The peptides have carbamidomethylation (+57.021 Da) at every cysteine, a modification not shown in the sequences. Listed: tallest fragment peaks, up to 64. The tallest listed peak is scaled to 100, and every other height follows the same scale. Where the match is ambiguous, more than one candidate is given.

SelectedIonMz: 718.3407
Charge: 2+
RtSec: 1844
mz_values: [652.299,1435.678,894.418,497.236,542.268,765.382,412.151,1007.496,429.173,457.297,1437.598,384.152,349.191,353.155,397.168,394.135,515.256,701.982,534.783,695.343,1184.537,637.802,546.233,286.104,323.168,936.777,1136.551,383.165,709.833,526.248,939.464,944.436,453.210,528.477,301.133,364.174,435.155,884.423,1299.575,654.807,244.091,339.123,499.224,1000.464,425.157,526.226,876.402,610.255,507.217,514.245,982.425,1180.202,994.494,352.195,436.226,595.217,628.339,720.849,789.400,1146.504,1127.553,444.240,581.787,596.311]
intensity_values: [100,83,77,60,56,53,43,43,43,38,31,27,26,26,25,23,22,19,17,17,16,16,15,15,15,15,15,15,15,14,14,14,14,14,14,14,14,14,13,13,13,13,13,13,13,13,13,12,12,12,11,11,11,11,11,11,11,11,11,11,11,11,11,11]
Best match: GAGNEIQ[+0.9840]LTDSMAK
Confidence in the match: near certain
Modifications: deamidation on Q7
Formula: C58H98N16O24S
Protein: UTP--glucose-1-phosphate uridylyltransferase (CCNA_03752, A0A0H3CCD6)
Position in protein: 232-245
Taxon: Caulobacter vibrioides
Order taken from the database: G1-N4, T9-D10, M12-K14
Interpreted peaks:
y3 +MAK: 349.19
y4 +S: 436.23
y6 +TD: 652.30
y7 +L: 765.38
y8 +Q[+0.9840]: 894.42
y10 +EI: 1136.55
b5: 429.17
b10: 1000.46
b5-NH3: 412.15
p-NH3²⁺: 709.83
p: 1435.68
internal TDSM: 435.16

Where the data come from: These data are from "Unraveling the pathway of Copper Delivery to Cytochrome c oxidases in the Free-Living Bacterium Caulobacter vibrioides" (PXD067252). The sample under study is from Caulobacter vibrioides NA1000. Experimental condition: strain: NA1000; material: whole cells. Protease used: trypsin. The peptides were measured on timsTOF Pro.